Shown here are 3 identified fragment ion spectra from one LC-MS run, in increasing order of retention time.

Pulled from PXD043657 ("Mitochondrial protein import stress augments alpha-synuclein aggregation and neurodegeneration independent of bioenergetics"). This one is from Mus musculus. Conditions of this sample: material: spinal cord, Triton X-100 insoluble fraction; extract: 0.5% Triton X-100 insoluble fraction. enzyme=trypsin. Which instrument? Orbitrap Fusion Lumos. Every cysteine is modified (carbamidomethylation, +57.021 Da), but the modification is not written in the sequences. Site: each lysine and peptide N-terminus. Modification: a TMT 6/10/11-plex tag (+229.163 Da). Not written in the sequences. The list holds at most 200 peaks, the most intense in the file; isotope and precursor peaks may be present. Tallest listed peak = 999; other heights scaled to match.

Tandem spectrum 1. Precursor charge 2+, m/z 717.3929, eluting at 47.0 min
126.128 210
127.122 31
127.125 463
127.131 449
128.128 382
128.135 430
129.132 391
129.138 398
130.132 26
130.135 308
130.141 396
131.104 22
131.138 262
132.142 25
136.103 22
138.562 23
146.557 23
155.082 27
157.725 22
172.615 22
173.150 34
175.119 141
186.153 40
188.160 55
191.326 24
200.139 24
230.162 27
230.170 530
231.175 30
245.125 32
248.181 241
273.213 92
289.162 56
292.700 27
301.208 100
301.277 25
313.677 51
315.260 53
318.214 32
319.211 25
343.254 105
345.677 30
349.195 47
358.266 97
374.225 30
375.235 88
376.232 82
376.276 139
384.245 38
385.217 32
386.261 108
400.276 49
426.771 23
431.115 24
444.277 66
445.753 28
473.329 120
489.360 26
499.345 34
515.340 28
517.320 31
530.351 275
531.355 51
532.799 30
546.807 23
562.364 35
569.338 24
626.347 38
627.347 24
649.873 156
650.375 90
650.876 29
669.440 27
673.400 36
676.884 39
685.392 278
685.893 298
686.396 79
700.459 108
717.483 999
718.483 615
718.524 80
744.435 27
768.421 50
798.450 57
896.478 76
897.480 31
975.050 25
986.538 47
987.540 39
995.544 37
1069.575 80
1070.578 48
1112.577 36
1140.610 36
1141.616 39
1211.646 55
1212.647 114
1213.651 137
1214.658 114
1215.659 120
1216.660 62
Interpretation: AM(+15.99)NQAAQVLSR
Chance of being right: 0.90
Fragment ions: intact tag at 230.170, reporter at 127.125, reporter at 127.131, reporter at 128.135, reporter at 129.138, reporter at 130.141, reporter at 129.132, reporter at 128.128, reporter at 130.135, precursor-CH4SO++ 13C at 685.893, precursor-CH4SO++ at 685.392, reporter at 131.138, reporter at 126.128, y1 at 175.119, b1 at 301.208, a1 at 273.213, y3 at 375.235, y10-CH4SO at 1069.575, precursor-CH4SO++ 13C2 at 686.396, b7-CH4SO at 896.478, b6-CH4SO at 768.421, y10-CH4SO 13C at 1070.578, y9 at 986.538, y9 13C at 987.540, b4-CH4SO at 626.347, b2-CH4SO at 384.245, b8-CH4SO at 995.544, y6 at 673.400, y2-NH3 at 245.125, reporter at 127.122, b7-CH4SO 13C at 897.480, intact tag 13C at 231.175, y7 at 744.435, reporter at 130.132, reporter 13C at 132.142, b4-CH4SO 13C at 627.347

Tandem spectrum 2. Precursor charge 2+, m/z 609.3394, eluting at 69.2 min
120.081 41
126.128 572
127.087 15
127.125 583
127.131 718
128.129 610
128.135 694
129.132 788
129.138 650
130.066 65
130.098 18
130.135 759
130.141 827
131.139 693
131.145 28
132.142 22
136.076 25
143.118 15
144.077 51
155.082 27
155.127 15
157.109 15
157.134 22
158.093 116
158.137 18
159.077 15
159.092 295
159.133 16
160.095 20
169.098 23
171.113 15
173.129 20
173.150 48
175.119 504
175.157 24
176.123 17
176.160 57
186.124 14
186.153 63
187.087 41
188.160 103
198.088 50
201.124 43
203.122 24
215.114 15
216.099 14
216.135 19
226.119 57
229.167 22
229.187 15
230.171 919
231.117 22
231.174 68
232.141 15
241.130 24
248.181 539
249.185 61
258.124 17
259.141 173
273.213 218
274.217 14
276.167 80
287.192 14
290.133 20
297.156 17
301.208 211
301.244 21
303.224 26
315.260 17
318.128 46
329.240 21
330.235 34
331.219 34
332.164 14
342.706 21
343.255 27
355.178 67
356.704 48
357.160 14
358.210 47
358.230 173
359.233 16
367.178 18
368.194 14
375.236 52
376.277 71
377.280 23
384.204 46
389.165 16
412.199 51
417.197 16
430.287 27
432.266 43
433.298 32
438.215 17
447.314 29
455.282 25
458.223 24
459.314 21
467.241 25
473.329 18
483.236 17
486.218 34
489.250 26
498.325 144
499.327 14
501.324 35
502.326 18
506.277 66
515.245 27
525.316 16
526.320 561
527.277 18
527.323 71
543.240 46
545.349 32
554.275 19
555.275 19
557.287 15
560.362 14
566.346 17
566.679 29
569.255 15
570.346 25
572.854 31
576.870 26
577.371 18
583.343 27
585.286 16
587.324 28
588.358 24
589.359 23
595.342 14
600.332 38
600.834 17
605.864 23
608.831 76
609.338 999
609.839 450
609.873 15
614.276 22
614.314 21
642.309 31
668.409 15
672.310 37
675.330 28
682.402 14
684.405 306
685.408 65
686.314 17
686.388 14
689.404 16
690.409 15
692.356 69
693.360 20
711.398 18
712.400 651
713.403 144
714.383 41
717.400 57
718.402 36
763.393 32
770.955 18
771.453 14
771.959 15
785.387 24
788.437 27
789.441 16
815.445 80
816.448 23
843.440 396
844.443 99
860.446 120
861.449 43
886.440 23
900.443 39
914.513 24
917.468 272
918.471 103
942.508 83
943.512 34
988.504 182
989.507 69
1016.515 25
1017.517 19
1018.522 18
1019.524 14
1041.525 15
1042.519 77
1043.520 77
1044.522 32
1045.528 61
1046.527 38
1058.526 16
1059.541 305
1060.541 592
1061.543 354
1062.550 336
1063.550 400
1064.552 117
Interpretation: AGPAWMVTR
Chance of being right: 0.99
Fragment ions: precursor++ at 609.338, intact tag at 230.171, reporter at 130.141, reporter at 129.132, reporter at 130.135, reporter at 127.131, reporter at 128.135, reporter at 131.139, b5 at 712.400, reporter at 129.138, reporter at 128.129, reporter at 127.125, reporter at 126.128, b4 at 526.320, y1 at 175.119, precursor++ 13C at 609.839, b6 at 843.440, a5 at 684.405, immonium W at 159.092, y8 at 917.468, a1 at 273.213, b1 at 301.208, b2 at 358.230, y2-NH3 at 259.141, b5 13C at 713.403, a4 at 498.325, y7 at 860.446, y1-NH3 at 158.093, y8 13C at 918.471, b6 13C at 844.443, b7 at 942.508, y2 at 276.167, a6 at 815.445, b4 13C at 527.323, y5 at 692.356, intact tag 13C at 231.174, internal PAW at 355.178, y4 at 506.277, a5 13C at 685.408, internal GPA at 226.119, y3 at 375.236, internal GPAW at 412.199, y3-NH3 at 358.210, internal WM at 318.128, internal VT at 201.124, y7 13C at 861.449, y8-NH3 at 900.443, precursor-H2O++ at 600.332, internal PAWM at 486.218, a2 at 330.235, b7 13C at 943.512, y6 at 763.393, y5-NH3 at 675.330, reporter at 131.145, internal GP at 155.082, y4-NH3 at 489.250, b3 at 455.282, internal MV-CO at 203.122, a7 at 914.513, a6 13C at 816.448, internal PA at 169.098, internal MV at 231.117, reporter 13C at 132.142, internal VT-CO at 173.129, immonium W 13C at 160.095, y5 13C at 693.360, internal WM-CO at 290.133, y1 13C at 176.123, precursor-H2O++ 13C at 600.834, internal AW at 258.124, internal PAWMV at 585.286, b2 13C at 359.233, internal WMV at 417.197, internal AWM at 389.165, internal GP-CO at 127.087, y1-H2O at 157.109, a1 13C at 274.217, internal MVT at 332.164, a4 13C at 499.327

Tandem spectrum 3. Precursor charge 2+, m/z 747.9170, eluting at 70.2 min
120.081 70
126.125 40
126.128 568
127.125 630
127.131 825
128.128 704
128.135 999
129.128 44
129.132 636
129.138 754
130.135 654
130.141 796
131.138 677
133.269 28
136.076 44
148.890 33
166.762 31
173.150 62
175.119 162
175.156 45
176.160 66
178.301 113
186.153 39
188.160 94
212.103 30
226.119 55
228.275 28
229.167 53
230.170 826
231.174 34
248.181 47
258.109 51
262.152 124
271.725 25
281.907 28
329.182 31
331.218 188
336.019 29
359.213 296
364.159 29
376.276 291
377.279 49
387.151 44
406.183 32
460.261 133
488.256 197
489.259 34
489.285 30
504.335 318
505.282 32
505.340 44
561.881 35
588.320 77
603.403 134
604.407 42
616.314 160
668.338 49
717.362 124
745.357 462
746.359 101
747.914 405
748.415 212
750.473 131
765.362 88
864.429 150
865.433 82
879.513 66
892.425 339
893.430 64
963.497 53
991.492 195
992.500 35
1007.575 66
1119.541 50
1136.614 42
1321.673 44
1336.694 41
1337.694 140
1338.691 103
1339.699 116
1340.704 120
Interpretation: EEQEFVQK
Chance of being right: 0.99
Fragment ions: reporter at 128.135, intact tag at 230.170, reporter at 127.131, reporter at 130.141, reporter at 129.138, reporter at 128.128, reporter at 131.138, reporter at 130.135, reporter at 129.132, reporter at 127.125, reporter at 126.128, b4 at 745.357, precursor++ at 747.914, b5 at 892.425, y2 at 504.335, b1 at 359.213, y1 at 376.276, precursor++ 13C at 748.415, b2 at 488.256, b6 at 991.492, a1 at 331.218, b3 at 616.314, a5 at 864.429, y3 at 603.403, a2 at 460.261, y4 at 750.473, a4 at 717.362, b4 13C at 746.359, a5 13C at 865.433, a3 at 588.320, immonium F at 120.081, y6 at 1007.575, y5 at 879.513, b5 13C at 893.430, a6 at 963.497, internal EQ at 258.109, y1 13C at 377.279, reporter at 129.128, y2 13C at 505.340, internal EQE at 387.151, y3 13C at 604.407, y7 at 1136.614, reporter at 126.125, b6 13C at 992.500, intact tag 13C at 231.174, b2 13C at 489.259